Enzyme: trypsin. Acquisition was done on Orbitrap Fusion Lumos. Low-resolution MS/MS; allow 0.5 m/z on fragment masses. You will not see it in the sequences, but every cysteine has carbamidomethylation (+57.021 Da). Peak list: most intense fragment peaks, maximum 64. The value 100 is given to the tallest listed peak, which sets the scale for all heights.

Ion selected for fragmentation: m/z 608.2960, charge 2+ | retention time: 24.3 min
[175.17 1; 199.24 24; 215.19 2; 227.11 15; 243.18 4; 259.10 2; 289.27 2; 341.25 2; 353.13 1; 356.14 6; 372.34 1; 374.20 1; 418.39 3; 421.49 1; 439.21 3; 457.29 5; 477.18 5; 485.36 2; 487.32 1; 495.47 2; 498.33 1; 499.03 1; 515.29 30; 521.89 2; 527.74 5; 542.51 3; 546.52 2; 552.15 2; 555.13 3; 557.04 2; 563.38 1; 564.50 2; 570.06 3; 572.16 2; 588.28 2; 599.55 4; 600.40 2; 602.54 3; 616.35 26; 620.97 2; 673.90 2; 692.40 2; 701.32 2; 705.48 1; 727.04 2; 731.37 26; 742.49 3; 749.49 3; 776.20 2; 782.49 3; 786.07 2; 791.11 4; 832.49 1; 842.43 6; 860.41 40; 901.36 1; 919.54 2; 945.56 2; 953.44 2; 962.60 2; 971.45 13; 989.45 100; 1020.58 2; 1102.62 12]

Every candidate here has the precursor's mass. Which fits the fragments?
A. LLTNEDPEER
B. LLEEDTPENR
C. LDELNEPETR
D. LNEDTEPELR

B fits best.

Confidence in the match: high, 99%
Fragment ions: y_1 = 175.17; a_2 = 199.24; b_2 = 227.11; y_2 = 289.27; b_3 = 356.14; y_3 = 418.39; a_4 = 457.29; b_4 = 485.36; y_4 = 515.29; y_5 = 616.35; y_6 = 731.37; y_7-H2O = 842.43; y_7 = 860.41; y_8-H2O = 971.45; y_8 = 989.45; y_9 = 1102.62